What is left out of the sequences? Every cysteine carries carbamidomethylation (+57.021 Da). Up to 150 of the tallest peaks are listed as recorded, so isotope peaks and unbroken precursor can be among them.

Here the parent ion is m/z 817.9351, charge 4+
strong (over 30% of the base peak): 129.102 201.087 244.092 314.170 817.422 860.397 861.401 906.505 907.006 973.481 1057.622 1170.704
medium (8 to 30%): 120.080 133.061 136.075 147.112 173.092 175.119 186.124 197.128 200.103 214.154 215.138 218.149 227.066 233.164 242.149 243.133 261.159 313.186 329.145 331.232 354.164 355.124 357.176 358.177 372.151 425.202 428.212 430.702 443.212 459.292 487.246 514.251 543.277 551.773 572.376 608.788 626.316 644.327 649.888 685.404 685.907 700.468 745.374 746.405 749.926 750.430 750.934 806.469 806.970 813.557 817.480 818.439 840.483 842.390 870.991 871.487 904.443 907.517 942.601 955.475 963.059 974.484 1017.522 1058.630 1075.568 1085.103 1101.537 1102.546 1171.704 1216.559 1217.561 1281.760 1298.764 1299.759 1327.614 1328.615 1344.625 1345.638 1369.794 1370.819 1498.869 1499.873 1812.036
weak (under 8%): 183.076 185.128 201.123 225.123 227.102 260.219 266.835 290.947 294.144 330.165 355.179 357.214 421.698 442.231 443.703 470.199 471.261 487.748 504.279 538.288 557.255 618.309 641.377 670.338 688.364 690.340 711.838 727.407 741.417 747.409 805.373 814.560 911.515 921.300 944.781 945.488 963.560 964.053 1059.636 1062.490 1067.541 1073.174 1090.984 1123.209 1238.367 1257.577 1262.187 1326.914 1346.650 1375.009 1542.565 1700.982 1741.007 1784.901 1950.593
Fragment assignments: 860.40 b(8)+, 973.48 b(9)+, 906.51 y(16)++, 1057.62 y(9)+, 244.09 internal-QD, 129.10 y(1)-H2O+, 861.40 b(8)+ iso1, 314.17 internal-IAE, 1170.70 y(10)+, 907.01 y(16)++ iso1, 201.09 internal-AE, 1369.79 y(12)+, 215.14 internal-EL-CO, 1101.54 b(10)+, 242.15 internal-LQ, 870.99 y(15)++, 1216.56 b(11)+, 700.47 y(6)+, 1058.63 y(9)+ iso1, 243.13 internal-EL, 974.48 b(9)+ iso1, 1344.63 b(12)+, 357.18 internal-DLQ, 1171.70 y(10)+ iso1, 685.40 y(12)++, 543.28 b(5)+, 147.11 y(1)+, 1299.76 y(11)+ iso1, 1298.76 y(11)+, 218.15 y(2)+, 871.49 y(15)++ iso1, 806.47 y(14)++, 749.93 y(13)++, 1217.56 b(11)+ iso1, 331.23 y(3)+, 685.91 y(12)++ iso1, 806.97 y(14)++ iso1, 443.21 internal-AELQ(deam), 608.79 b(11)++, 963.06 y(17)++, 942.60 y(8)+, 459.29 y(4)+, 1345.64 b(12)+ iso1, 329.15 internal-Q(deam)AQ, 750.43 y(13)++ iso1, 430.70 b(8)++, 572.38 y(5)+, 1327.61 b(12)-NH3+, 842.39 b(8)-H2O+, 745.37 b(7)+, 1102.55 b(10)+ iso1, 372.15 internal-QDQ, 200.10 internal-AQ, 487.25 b(9)++, 173.09 internal-AE-CO, 428.21 internal-DQIA, 813.56 y(7)+, 955.48 b(9)-H2O+, 358.18 internal-DLQ iso1, 649.89 y(11)++, 1328.62 b(12)-NH3+ iso1, 644.33 b(6)+, 214.15 internal-LQ-CO, 750.93 y(13)++ iso2, 626.32 b(6)-H2O+, 313.19 internal-QIA, 421.70 b(8)-H2O++, 1346.65 b(12)+ iso2, 442.23 internal-QIAE, 963.56 y(17)++ iso1, 1059.64 y(9)+ iso2, 330.17 internal-TDL, 357.21 b(3)+, 185.13 internal-IA, 741.42 y(13)-NH3++, 201.12 y(2)-NH3+, 814.56 y(7)+ iso1, 183.08 internal-AE-H2O, 964.05 y(17)++ iso2, 487.75 b(9)++ iso1, 945.49 a(9)+, 641.38 y(11)-NH3++, 225.12 internal-EL-H2O
Candidate: KLDGETTDLQDQIAELQ(deam)AQIDELKLQLAK, 99%
Elemental formula: C141H238N36O52
Error: +0.8 ppm
Cleavages seen: 25 of 28
Source protein: Myosin-10 (MYH10, P35580)

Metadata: This sample is of Homo sapiens origin. Sample details: clinical group: histologically normal; time: fetal; material: heart; extract: basic reversed-phase peptide fractionation; method: basic reversed-phase fractionation, LTQ Orbitrap Elite; fraction: 13. The digestion used trypsin. Dissociation method: HCD.